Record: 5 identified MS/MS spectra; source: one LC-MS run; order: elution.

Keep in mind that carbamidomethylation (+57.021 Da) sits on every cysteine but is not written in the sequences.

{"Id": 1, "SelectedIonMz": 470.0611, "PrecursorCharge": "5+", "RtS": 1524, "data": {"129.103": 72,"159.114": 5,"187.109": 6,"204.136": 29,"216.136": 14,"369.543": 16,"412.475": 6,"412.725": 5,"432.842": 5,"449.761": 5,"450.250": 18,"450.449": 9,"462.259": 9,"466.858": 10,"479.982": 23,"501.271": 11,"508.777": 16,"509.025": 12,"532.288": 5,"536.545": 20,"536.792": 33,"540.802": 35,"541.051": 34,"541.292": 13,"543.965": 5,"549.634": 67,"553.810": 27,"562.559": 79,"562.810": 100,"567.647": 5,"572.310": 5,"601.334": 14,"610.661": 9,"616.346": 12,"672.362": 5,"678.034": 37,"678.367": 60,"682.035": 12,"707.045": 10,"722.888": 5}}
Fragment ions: 204.14 y2+ +GK; 553.81 y10++; 369.54 y10+++; 549.63 y15+++; 678.03 y19+++; 432.84 y20^5 +K; 450.25 y21^5 +S; 187.11 b2+ +VS; 501.27 b5+ +KGE; 572.31 b6+ +A; 449.76 b9++ +KPT; 129.10 y1-H2O+; 159.11 a2+; 450.45 y21^5 isotope; 678.37 y19+++ isotope
Top hit: VSKGEAKPTRADAHVNRVPEGK (90%)
Formula: C99H168N34O32
Calculated monoisotopic mass: 2345.2564 Da
Mass error: +5.4 ppm
Share of listed intensity explained: 43%
Neutral mass: 2345.269 Da

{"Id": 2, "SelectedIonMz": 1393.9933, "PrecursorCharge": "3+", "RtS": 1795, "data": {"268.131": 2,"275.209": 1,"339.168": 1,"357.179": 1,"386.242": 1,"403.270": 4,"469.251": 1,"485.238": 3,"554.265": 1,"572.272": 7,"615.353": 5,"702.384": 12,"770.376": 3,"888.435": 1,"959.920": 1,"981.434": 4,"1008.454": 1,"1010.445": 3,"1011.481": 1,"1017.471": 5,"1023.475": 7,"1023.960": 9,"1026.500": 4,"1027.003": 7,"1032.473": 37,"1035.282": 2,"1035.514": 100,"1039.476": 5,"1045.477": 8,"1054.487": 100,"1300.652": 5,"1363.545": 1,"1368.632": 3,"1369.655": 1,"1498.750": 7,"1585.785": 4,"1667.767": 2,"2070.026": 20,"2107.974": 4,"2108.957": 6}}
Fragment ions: 275.21 y2+ +KK; 403.27 y3+ +Q; 615.35 y5+ +PD; 702.38 y6+ +S; 1300.65 y12+; 1498.75 y14+ +PT; 1585.79 y15+ +S; 2070.03 y20+; 1035.51 y20++; 386.24 y3-NH3+; 1026.50 y20-H2O++; 1027.00 y20-NH3++; 357.18 internal SPTA; 485.24 internal PTAQS
Top hit: (+42.01)-GSAHSEAENGVEEKKKACRSPTAQSPTPSVEADSPDQKK (90%)
Formula: C171H279N53O67S
Calculated monoisotopic mass: 4178.9775 Da
Mass error: -4.6 ppm
Share of listed intensity explained: 45%
Neutral mass: 4178.958 Da

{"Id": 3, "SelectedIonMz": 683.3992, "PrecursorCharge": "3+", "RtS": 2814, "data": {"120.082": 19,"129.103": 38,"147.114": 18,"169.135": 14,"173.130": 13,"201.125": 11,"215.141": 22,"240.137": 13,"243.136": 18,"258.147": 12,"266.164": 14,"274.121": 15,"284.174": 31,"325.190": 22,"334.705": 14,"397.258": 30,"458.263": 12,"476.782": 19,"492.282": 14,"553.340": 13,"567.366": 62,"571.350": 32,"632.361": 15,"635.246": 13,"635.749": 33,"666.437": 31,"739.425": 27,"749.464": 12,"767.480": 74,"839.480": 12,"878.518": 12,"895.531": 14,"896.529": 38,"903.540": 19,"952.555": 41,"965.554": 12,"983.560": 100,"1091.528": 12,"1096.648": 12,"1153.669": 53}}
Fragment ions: 147.11 y1+ +K; 284.17 y2+ +H; 397.26 y3+ +L; 567.37 y5+ +GI; 666.44 y6+ +V; 896.53 y8+ +ET; 983.56 y9+ +S; 492.28 y9++; 1096.65 y10+ +L; 1153.67 y11+ +G; 739.43 y14++ +PVQ; 839.48 y16++ +SL; 903.54 y17++ +K; 458.26 b4+; 571.35 b5+ +L; 334.71 b6++ +P; 767.48 b7+ +V; 895.53 b8+ +Q; 952.56 b9+ +G; 476.78 b9++; 129.10 y1-H2O+; 266.16 y2-H2O+; 965.55 y9-H2O+; 553.34 b5-H2O+; 749.46 b7-H2O+; 878.52 b8-NH3+; 632.36 b12-H2O++; 173.13 internal SL-CO; 201.13 internal SL; 240.14 internal GLS-H2O; 258.15 internal GLS; 325.19 internal PVQ
Top hit: (+43.01)-KAKSLPVQGLSETVGILHK (90%)
Formula: C91H158N26O27
Calculated monoisotopic mass: 2047.1790 Da
Mass error: -1.6 ppm
Share of listed intensity explained: 85%
Neutral mass: 2047.176 Da

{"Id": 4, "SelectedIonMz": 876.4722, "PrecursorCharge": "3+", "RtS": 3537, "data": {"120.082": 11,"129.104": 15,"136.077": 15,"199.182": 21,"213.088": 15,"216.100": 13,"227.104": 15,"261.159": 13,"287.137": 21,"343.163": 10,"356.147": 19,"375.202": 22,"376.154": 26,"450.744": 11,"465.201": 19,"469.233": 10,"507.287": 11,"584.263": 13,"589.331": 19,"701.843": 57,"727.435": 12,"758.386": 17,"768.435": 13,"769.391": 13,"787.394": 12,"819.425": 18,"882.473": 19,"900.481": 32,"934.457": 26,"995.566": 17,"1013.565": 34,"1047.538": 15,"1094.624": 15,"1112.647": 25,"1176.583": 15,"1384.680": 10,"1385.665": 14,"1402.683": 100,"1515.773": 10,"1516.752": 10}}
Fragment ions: 261.16 y2+ +NK; 375.20 y3+ +N; 589.33 y5+ +TI; 819.43 y7+ +TE; 934.46 y8+ +D; 1047.54 y9+ +L; 1176.58 y10+ +E; 1402.68 y12+ +PE; 701.84 y12++; 1515.77 y13+ +L; 758.39 y13++; 216.10 b3+ +TGG; 287.14 b4+ +A; 787.39 b10+; 900.48 b11+ +L; 1013.57 b12+ +L; 1112.65 b13+ +V; 129.10 y1-H2O+; 1384.68 y12-H2O+; 1385.67 y12-NH3+; 769.39 b10-H2O+; 882.47 b11-H2O+; 995.57 b12-H2O+; 1094.62 b13-H2O+; 227.10 internal PE; 356.15 internal PEE; 469.23 internal LPEE; 584.26 internal PEELD
Top hit: TGGAVGASSVLLVLPEELDTETINNK (90%)
Formula: C113H191N29O42
Calculated monoisotopic mass: 2626.3701 Da
Mass error: +9.4 ppm
Share of listed intensity explained: 78%
Neutral mass: 2626.395 Da

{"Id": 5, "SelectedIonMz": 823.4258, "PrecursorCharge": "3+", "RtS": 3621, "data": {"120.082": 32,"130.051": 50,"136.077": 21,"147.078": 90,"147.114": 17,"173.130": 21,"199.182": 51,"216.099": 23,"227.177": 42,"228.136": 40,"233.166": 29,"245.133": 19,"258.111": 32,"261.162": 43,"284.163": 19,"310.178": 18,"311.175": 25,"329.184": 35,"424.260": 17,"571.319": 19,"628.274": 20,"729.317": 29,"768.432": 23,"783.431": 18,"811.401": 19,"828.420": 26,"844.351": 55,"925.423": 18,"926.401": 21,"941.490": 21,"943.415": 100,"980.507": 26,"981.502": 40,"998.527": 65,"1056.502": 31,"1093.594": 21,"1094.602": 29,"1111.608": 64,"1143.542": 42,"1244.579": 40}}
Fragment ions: 147.08 y1+ +Q; 628.27 y5+; 729.32 y6+ +T; 844.35 y7+ +D; 943.42 y8+ +V; 1056.50 y9+ +I; 1143.54 y10+ +S; 1244.58 y11+ +T; 228.14 b2+ +IN; 329.18 b3+ +T; 571.32 b5+ +LE; 828.42 b7+ +EQ; 941.49 b8+ +L; 998.53 b9+ +G; 1111.61 b10+ +L; 130.05 y1-NH3+; 258.11 y2-H2O+; 925.42 y8-H2O+; 926.40 y8-NH3+; 311.18 b3-H2O+; 424.26 b4-H2O+; 811.40 b7-NH3+; 980.51 b9-H2O+; 981.50 b9-NH3+; 1093.59 b10-H2O+; 1094.60 b10-NH3+; 199.18 internal LL-CO; 216.10 internal NT; 227.18 internal LL
Top hit: INTLEEQLGLLTSIVDTHNTEQ (99%)
Formula: C105H174N28O40
Calculated monoisotopic mass: 2467.2442 Da
Mass error: +4.6 ppm
Share of listed intensity explained: 81%
Neutral mass: 2467.256 Da

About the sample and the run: Sample: Homo sapiens. The peptide ions were fragmented by HCD.